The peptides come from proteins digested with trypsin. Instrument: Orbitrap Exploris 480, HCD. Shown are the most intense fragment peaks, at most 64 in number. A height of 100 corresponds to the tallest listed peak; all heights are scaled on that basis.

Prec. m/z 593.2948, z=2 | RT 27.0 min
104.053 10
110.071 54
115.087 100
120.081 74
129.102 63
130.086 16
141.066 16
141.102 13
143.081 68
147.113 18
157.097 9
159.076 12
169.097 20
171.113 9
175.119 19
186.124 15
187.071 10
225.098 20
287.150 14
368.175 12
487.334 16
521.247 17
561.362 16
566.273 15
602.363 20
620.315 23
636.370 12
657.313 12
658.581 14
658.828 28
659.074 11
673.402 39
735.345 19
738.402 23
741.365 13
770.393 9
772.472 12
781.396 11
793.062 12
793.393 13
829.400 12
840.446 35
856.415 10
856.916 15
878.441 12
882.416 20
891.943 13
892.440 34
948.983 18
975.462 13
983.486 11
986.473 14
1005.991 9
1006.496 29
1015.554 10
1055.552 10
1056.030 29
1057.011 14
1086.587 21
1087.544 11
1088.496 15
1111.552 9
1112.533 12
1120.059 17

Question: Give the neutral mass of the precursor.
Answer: 1184.575 Da, obtained as 2 × (m/z − 1.00728).

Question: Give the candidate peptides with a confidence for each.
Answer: FRFDVAMSGR
Chance of being right: 99%

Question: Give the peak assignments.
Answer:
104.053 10 imm(M)
110.071 54 unknown
115.087 100 unknown
120.081 74 imm(F)
129.102 63 unknown
130.086 16 unknown
141.066 16 unknown
141.102 13 unknown
143.081 68 unknown
147.113 18 unknown
157.097 9 unknown
159.076 12 unknown
169.097 20 unknown
171.113 9 unknown
175.119 19 y_1
186.124 15 unknown
187.071 10 unknown
225.098 20 unknown
287.150 14 b_2-NH3
368.175 12 y_7++
487.334 16 unknown
521.247 17 y_5
561.362 16 unknown
566.273 15 b_4
602.363 20 unknown
620.315 23 y_6
636.370 12 unknown
657.313 12 unknown
658.581 14 unknown
658.828 28 unknown
659.074 11 unknown
673.402 39 unknown
735.345 19 y_7
738.402 23 unknown
741.365 13 unknown
770.393 9 unknown
772.472 12 unknown
781.396 11 unknown
793.062 12 unknown
793.393 13 unknown
829.400 12 unknown
840.446 35 unknown
856.415 10 unknown
856.916 15 unknown
878.441 12 unknown
882.416 20 y_8
891.943 13 unknown
892.440 34 unknown
948.983 18 unknown
975.462 13 unknown
983.486 11 unknown
986.473 14 unknown
1005.991 9 unknown
1006.496 29 unknown
1015.554 10 unknown
1055.552 10 unknown
1056.030 29 unknown
1057.011 14 unknown
1086.587 21 unknown
1087.544 11 unknown
1088.496 15 unknown
1111.552 9 unknown
1112.533 12 unknown
1120.059 17 unknown
Apparently also in the isolation window: VGFGFGKANEVADAIRK/3 at m/z 593.66, with y_1 147.113, b_2 157.097, y_4 487.334, y_5 602.363, y_6 673.402, y_7 772.472, y_9 1015.554, y_10 1086.587